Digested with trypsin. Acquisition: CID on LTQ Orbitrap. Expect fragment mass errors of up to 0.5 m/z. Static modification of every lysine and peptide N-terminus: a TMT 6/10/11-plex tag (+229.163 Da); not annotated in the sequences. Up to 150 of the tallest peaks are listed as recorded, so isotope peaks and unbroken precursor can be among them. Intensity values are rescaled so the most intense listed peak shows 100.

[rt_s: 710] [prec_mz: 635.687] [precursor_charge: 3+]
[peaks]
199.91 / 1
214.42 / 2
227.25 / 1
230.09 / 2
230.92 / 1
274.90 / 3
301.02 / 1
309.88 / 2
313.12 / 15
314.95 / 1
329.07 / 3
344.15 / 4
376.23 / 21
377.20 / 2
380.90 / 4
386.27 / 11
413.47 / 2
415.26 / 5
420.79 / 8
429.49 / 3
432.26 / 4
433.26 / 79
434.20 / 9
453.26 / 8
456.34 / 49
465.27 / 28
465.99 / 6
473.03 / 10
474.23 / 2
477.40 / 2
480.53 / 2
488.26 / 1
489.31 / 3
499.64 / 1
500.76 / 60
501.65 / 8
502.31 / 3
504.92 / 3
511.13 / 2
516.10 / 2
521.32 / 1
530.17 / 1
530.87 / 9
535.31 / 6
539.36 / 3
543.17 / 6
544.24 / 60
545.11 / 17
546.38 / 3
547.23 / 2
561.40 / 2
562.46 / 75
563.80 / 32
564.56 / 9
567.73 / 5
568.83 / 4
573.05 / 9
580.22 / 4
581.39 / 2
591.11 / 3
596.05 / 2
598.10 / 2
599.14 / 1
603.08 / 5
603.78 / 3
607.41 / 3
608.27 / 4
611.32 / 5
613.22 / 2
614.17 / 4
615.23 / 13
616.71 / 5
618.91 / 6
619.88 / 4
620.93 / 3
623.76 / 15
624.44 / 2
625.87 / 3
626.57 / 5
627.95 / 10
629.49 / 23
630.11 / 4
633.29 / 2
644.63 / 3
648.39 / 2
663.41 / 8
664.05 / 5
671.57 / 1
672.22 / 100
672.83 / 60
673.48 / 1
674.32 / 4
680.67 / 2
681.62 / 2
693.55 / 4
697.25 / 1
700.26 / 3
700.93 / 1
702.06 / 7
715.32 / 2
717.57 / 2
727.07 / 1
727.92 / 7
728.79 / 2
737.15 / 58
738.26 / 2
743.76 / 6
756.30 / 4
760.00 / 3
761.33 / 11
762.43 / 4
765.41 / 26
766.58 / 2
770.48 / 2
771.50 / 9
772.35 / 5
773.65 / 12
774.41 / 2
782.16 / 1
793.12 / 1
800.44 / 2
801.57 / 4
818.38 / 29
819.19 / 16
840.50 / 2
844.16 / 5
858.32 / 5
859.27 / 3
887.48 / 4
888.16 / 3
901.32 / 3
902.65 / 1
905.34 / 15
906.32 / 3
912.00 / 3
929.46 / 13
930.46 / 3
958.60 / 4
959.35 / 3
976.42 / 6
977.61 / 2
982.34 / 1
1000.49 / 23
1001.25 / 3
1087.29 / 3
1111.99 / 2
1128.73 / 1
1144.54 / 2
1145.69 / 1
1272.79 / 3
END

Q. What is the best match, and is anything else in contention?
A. ATGAVAASAASGQAEGK (confidence 99%)

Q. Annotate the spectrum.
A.
- y1, 376.23
- y1 isotope, 377.20
- b7++, 386.27
- y2-H2O, 415.26
- b8-H2O++, 420.79
- y2, 433.26
- y2 isotope, 434.20
- y7++, 453.26
- b9-H2O++, 456.34
- b9++, 465.27
- b10++, 500.76
- b11++, 544.24
- y3, 562.46
- b12-H2O++, 563.80
- y10++, 567.73
- b12++, 573.05
- b5-H2O, 611.32
- y4-H2O, 615.23
- b13-H2O++, 627.95
- b14-H2O++, 663.41
- b14++, 672.22
- b6, 700.26
- b15++, 737.15
- y5, 761.33
- y5 isotope, 762.43
- b16++, 765.41
- b7, 771.50
- b7 isotope, 772.35
- y6, 818.38
- y6 isotope, 819.19
- y7, 905.34
- y7 isotope, 906.32
- b9, 929.46
- b9 isotope, 930.46
- y8, 976.42
- y8 isotope, 977.61
- b10, 1000.49
- b12, 1144.54
- b12 isotope, 1145.69

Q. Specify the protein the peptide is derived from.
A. SAFB-like transcription modulator (SLTM, Q9NWH9), residues 4 to 20.

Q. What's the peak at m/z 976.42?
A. That peak, m/z 976.42, is y8: the last 8 residues (ASGQAEGK), charge 1+.

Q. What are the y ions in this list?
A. y1, y2, y3, y5, y6, y7, y8 and y10.

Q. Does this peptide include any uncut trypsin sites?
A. The peptide contains none.